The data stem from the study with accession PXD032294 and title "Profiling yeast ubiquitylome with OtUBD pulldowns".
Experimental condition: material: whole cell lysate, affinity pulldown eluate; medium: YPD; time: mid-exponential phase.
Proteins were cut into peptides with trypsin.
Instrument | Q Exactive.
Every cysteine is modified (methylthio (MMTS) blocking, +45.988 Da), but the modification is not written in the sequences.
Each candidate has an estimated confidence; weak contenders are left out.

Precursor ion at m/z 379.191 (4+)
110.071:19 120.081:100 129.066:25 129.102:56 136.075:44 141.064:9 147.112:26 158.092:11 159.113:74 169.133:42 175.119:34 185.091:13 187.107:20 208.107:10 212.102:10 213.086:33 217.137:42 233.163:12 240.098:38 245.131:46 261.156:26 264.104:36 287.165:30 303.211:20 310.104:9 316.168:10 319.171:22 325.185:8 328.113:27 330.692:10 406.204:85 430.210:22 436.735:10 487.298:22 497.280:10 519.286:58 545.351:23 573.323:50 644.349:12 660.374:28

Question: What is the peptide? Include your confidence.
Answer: LMANPDDPDNKKR, 0.99

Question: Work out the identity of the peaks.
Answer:
158.092: y1-NH3
175.119: y1
217.137: a2
245.131: b2
303.211: y2
316.168: b3
328.113: PDD internal
330.692: y5++
430.210: b4
436.735: y7++
545.351: y4
660.374: y5